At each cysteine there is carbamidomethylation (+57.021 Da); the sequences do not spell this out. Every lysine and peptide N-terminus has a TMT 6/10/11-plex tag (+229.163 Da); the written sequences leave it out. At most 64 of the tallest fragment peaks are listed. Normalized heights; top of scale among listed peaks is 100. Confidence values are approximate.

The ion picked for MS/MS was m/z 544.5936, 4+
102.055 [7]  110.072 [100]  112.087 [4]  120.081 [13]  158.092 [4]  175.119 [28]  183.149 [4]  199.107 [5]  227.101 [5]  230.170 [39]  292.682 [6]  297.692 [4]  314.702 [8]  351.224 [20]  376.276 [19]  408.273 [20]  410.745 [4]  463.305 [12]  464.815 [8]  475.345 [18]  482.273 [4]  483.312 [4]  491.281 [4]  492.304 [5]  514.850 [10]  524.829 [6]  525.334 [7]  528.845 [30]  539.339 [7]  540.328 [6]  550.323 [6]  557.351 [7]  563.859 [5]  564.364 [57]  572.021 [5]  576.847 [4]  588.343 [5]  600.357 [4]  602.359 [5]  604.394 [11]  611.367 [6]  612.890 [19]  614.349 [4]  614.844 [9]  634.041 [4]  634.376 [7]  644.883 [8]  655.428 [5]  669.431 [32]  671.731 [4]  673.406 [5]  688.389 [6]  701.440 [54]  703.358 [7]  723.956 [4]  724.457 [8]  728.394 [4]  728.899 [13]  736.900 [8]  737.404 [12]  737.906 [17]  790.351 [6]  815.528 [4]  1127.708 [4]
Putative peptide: KLDIKNEGDVK [90%]
Modified residues: only the fixed ones | Theoretical neutral mass: 2174.3446 Da | Mass error: +0.3 ppm | Intensity explained: 14% | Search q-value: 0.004 | Precursor neutral mass: 2174.345 Da | Order not shown by the fragments: K1-D3, K5-D9
Peak identities:
intact tag 230.170
b3(2+) 408.273
y1 376.276
y2 475.345
b4(2+) 464.815
imm E 102.055

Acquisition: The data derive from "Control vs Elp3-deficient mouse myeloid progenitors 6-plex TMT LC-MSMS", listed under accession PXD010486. Species: Mus musculus. Conditions of this sample: material: bone marrow myeloid progenitor cells (Lineage- Sca1- Kit+); genotypes mixed: control (Elp3 floxed) and Elp3-deficient (Elp3 floxed vav-iCre), 3 each. Digestion enzyme: trypsin. Tandem mass spectra were obtained on Q Exactive.